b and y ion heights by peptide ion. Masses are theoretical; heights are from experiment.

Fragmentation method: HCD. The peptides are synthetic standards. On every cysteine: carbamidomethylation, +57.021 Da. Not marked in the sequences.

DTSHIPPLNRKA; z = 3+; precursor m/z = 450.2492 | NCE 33
217.08 = 13.0 b2
218.15 = 6.0 y2
326.16 = 28.0 b6(2+)
349.72 = 25.0 y6(2+)
374.25 = 7.0 y3
398.25 = 77.0 y7(2+)
441.17 = 65.0 b4
488.29 = 100.0 y4
554.26 = 69.0 b5
601.38 = 54.0 y5
651.31 = 24.0 b6
698.43 = 91.0 y6
795.48 = 74.0 y7

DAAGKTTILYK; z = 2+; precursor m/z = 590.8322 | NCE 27
147.11 = 50.0 y1
187.07 = 50.0 b2
258.11 = 15.0 b3
310.18 = 61.0 y2
315.13 = 8.0 b4
423.26 = 19.0 y3
443.22 = 8.0 b5
462.28 = 23.0 y8(2+)
497.80 = 100.0 y9(2+)
533.32 = 59.0 y10(2+)
637.39 = 8.0 y5
645.32 = 9.0 b7
738.44 = 53.0 y6
758.40 = 26.0 b8
866.53 = 15.0 y7
871.49 = 43.0 b9
923.56 = 55.0 y8
994.59 = 36.0 y9
1034.55 = 29.0 b10

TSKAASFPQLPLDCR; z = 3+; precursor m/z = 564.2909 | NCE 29
175.12 = 5.0 y1
330.66 = 37.0 y5(2+)
335.15 = 19.0 y2
347.18 = 1.0 b7(2+)
387.20 = 4.0 y6(2+)
395.71 = 3.0 b8(2+)
450.18 = 9.0 y3
451.23 = 2.0 y7(2+)
459.26 = 4.0 b5
459.74 = 9.0 b9(2+)
499.76 = 10.0 y8(2+)
516.28 = 5.0 b10(2+)
546.29 = 4.0 b6
563.26 = 9.0 y4
564.81 = 26.0 b11(2+)
652.33 = 2.0 y11(2+)
660.31 = 100.0 y5
693.36 = 31.0 b7
773.40 = 14.0 y6
790.41 = 3.0 b8
901.46 = 5.0 y7
918.47 = 25.0 b9
998.51 = 2.0 y8
1031.55 = 5.0 b10

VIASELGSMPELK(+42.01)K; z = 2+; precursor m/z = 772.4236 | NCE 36
147.11 = 5.0 y1
213.16 = 60.0 b2
284.20 = 27.0 b3
317.22 = 46.0 y2
371.23 = 3.0 b4
430.30 = 26.0 y3
500.27 = 5.0 b5
559.34 = 4.0 y4
656.40 = 100.0 y5
787.44 = 14.0 y6
874.47 = 11.0 y7
931.49 = 46.0 y8
1044.58 = 19.0 y9
1173.62 = 5.0 y10
1260.65 = 8.0 y11
1331.69 = 14.0 y12

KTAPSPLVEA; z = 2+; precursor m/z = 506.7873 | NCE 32
219.10 = 22.2 y2
230.15 = 3.2 b2
291.67 = 17.5 b6(2+)
301.19 = 7.9 b3
318.17 = 9.5 y3
348.21 = 9.5 b7(2+)
397.74 = 6.3 b8(2+)
398.24 = 3.2 b4
485.27 = 20.6 b5
528.30 = 6.3 y5
582.32 = 3.2 b6
695.41 = 100.0 b7
794.48 = 58.7 b8
923.52 = 7.9 b9

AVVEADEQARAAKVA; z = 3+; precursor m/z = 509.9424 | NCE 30
171.11 = 58.0 b2
189.12 = 11.0 y2
270.18 = 11.0 b3
317.22 = 9.0 y3
388.26 = 2.0 y4
399.22 = 4.0 b4
407.75 = 3.0 y8(2+)
459.29 = 2.0 y5
472.27 = 10.0 y9(2+)
529.78 = 13.0 y10(2+)
565.30 = 77.0 y11(2+)
585.29 = 33.0 b6
615.39 = 3.0 y6
629.82 = 80.0 y12(2+)
670.35 = 3.0 b13(2+)
679.36 = 100.0 y13(2+)
686.43 = 4.0 y7
814.49 = 4.0 y8
1058.56 = 6.0 y10
1129.60 = 7.0 y11

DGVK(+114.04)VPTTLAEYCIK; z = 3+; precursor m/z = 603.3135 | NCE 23
147.11 = 6.0 y1
173.06 = 4.0 b2
272.12 = 15.0 b3
355.70 = 2.0 b6(2+)
392.19 = 9.0 y6(2+)
406.22 = 4.0 b7(2+)
420.23 = 7.0 y3
448.73 = 15.0 y7(2+)
456.74 = 8.0 b8(2+)
513.28 = 11.0 b9(2+)
514.26 = 9.0 b4
548.80 = 8.0 b10(2+)
583.29 = 32.0 y4
598.30 = 29.0 y10(2+)
613.33 = 41.0 b5
647.84 = 11.0 y11(2+)
712.33 = 59.0 y5
768.91 = 39.0 y12(2+)
774.87 = 2.0 b13(2+)
783.37 = 100.0 y6
818.44 = 4.0 y13(2+)
896.45 = 24.0 y7
912.48 = 35.0 b8
997.50 = 15.0 y8
1025.56 = 6.0 b9
1098.55 = 4.0 y9
1195.60 = 11.0 y10

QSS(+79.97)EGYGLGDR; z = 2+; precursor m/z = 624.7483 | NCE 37
175.12 = 50.0 y1
216.10 = 8.0 b2
290.15 = 4.0 y2
347.17 = 40.0 y3
460.25 = 19.0 y4
517.27 = 96.0 y5
680.34 = 46.0 y6
737.36 = 100.0 y7
866.40 = 23.0 y8

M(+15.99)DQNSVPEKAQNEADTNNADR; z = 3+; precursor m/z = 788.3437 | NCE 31
175.12 = 23.0 y1
263.07 = 18.0 b2
290.15 = 3.0 y2
361.18 = 4.0 y3
391.13 = 23.0 b3
475.23 = 5.0 y4
505.17 = 11.0 b4
589.27 = 8.0 y5
592.20 = 10.0 b5
690.32 = 31.0 y6
723.83 = 21.0 y13(2+)
779.84 = 3.0 b14(2+)
805.34 = 24.0 y7
836.88 = 100.0 y15(2+)
876.38 = 35.0 y8
886.41 = 8.0 y16(2+)
929.93 = 7.0 y17(2+)
986.95 = 9.0 y18(2+)
1005.42 = 19.0 y9
1119.47 = 31.0 y10
1247.52 = 15.0 y11
1318.56 = 21.0 y12
1558.68 = 2.0 b14
1672.75 = 11.0 y15

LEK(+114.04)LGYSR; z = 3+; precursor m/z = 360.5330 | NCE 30
175.12 = 11.0 y1
213.11 = 2.0 y3(2+)
243.13 = 13.0 b2
262.15 = 26.0 y2
298.16 = 1.0 y5(2+)
419.23 = 2.0 y6(2+)
425.21 = 22.0 y3
482.24 = 100.0 y4
485.27 = 11.0 b3
595.32 = 43.0 y5

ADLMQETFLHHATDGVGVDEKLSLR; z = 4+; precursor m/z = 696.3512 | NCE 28
175.12 = 20.0 y1
187.07 = 28.0 b2
300.16 = 100.0 b3
308.71 = 8.0 y5(2+)
373.23 = 28.0 y6(2+)
375.24 = 28.0 y3
430.75 = 12.0 y7(2+)
431.20 = 16.0 b4
488.32 = 28.0 y4
508.79 = 20.0 y9(2+)
532.95 = 8.0 y15(3+)
558.32 = 8.0 y10(2+)
578.64 = 24.0 y16(3+)
586.84 = 32.0 y11(2+)
616.41 = 12.0 y5
665.35 = 32.0 y18(3+)
694.87 = 24.0 y13(2+)
697.83 = 12.0 b12(2+)
699.04 = 40.0 y19(3+)
730.39 = 12.0 y14(2+)
742.05 = 88.0 y20(3+)
745.46 = 16.0 y6
784.74 = 80.0 y21(3+)
798.92 = 44.0 y15(2+)
828.42 = 100.0 y22(3+)
832.40 = 16.0 b23(3+)
834.38 = 12.0 b15(2+)
860.48 = 36.0 y7
866.11 = 24.0 y23(3+)
867.45 = 48.0 y16(2+)
904.45 = 24.0 y24(3+)
997.53 = 16.0 y18(2+)
1016.57 = 56.0 y9
1048.05 = 8.0 y19(2+)
1112.57 = 12.0 y20(2+)
1287.69 = 12.0 y12

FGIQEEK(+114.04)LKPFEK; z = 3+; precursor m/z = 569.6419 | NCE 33
147.11 = 33.0 y1
205.10 = 39.0 b2
276.16 = 17.0 y2
318.18 = 8.0 b3
423.22 = 10.0 y3
446.24 = 3.0 b4
502.30 = 12.0 y7(2+)
520.28 = 100.0 y4
566.82 = 16.0 y8(2+)
594.32 = 4.0 b9(2+)
631.34 = 40.0 y9(2+)
648.37 = 26.0 y5
695.37 = 58.0 y10(2+)
751.91 = 34.0 y11(2+)
761.46 = 21.0 y6
780.43 = 76.0 y12(2+)
1003.59 = 10.0 y7
1132.64 = 10.0 y8
1261.68 = 11.0 y9

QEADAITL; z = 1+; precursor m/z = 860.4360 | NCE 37
233.15 = 15.8 y2
258.11 = 100.0 b2
329.15 = 31.6 b3
444.17 = 30.3 b4
515.21 = 23.7 b5